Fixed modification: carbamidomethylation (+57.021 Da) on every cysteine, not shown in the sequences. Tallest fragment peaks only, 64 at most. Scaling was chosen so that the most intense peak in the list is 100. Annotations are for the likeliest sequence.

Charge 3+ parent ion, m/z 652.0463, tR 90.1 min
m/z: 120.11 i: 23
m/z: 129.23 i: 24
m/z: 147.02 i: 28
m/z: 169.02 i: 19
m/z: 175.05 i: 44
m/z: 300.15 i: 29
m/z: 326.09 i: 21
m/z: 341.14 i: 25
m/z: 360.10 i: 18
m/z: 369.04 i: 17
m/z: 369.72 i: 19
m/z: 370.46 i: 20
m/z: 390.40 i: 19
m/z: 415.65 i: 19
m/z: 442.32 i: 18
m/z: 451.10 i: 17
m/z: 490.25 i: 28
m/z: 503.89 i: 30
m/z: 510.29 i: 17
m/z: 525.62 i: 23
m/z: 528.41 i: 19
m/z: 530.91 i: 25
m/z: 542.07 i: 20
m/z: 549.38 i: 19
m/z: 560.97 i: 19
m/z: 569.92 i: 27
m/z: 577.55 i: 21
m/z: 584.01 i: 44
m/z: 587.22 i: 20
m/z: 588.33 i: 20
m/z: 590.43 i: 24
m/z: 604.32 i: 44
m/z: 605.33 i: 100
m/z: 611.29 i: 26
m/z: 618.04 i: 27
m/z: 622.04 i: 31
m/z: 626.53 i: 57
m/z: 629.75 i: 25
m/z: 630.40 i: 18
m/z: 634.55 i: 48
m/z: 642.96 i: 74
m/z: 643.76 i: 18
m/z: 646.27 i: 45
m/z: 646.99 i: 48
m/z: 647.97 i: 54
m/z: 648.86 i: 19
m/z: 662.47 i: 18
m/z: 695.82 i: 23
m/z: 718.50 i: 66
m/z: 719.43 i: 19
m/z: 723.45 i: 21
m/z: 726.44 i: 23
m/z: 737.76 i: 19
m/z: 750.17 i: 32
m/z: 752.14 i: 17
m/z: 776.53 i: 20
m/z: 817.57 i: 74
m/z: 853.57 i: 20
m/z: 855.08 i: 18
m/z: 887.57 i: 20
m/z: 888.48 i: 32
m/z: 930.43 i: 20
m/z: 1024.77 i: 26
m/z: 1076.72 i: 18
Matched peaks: 175.05 y1, 490.25 y4, 503.89 b10-H2O++, 525.62 b5, 587.22 y10++ or y5-H2O, 605.33 y5, 626.53 b6, 646.27 precursor-H2O+++, 718.50 y6, 719.43 y6 13C, 817.57 y7, 930.43 y8, 1024.77 b10
Peptide matches:
  GKLLLTGVELLVIDEADR, almost certain
Backbone bonds with an ion: 8 of 17 | Precursor neutral mass: 1953.117 Da | Order taken from the database: G1-L5, G7-L10, E15-D17

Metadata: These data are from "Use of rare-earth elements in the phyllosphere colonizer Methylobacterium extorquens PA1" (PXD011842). Origin (species): Methylorubrum extorquens PA1. Enzymatic digestion was performed using trypsin. Spectra were acquired by HCD fragmentation; the instrument was Orbitrap Fusion. Fragment masses are of low resolution, good to about 0.5 m/z.